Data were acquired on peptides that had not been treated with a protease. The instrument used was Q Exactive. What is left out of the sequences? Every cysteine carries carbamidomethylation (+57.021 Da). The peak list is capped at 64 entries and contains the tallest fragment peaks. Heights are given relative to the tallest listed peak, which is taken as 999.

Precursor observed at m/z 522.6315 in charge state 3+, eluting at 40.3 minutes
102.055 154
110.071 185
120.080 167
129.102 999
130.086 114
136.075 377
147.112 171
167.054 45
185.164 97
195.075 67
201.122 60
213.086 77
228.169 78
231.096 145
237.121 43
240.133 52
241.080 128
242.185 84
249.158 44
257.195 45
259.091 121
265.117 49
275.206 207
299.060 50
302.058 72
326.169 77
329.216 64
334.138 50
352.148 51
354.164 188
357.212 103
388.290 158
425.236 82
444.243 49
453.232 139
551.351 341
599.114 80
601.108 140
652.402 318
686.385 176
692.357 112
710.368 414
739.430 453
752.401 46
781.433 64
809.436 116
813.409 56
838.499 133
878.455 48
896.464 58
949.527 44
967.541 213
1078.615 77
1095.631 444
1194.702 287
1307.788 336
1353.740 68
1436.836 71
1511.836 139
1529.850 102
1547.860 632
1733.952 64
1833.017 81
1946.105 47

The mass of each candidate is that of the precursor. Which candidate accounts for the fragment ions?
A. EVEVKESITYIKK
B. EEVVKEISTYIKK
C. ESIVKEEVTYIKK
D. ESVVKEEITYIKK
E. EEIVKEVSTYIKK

Answer: E
Series b and y, matched ions: 6 for A, 9 for B, 7 for C, 6 for D and 13 for E.

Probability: 0.99
Interpreted peaks:
* 102.055 = a1
* 129.102 = y1-H2O
* 130.086 = y1-NH3
* 136.075 = immonium Y
* 147.112 = y1
* 228.169 = VK internal
* 231.096 = a2
* 237.121 = TY-CO internal
* 241.080 = b2-H2O
* 242.185 = IK internal
* 257.195 = y2-H2O
* 259.091 = b2
* 265.117 = TY internal
* 275.206 = y2
* 334.138 = STY-H2O internal
* 352.148 = STY internal
* 354.164 = b3-H2O
* 357.212 = VKE internal
* 388.290 = y3
* 444.243 = KEVS internal
* 453.232 = b4-H2O
* 551.351 = y4
* 652.402 = y5
* 710.368 = b6-H2O
* 739.430 = y6
* 809.436 = b7-H2O
* 838.499 = y7
* 896.464 = b8-H2O
* 949.527 = y8-H2O
* 967.541 = y8
* 1078.615 = y9-NH3
* 1095.631 = y9
* 1194.702 = y10
* 1307.788 = y11
* 1436.836 = y12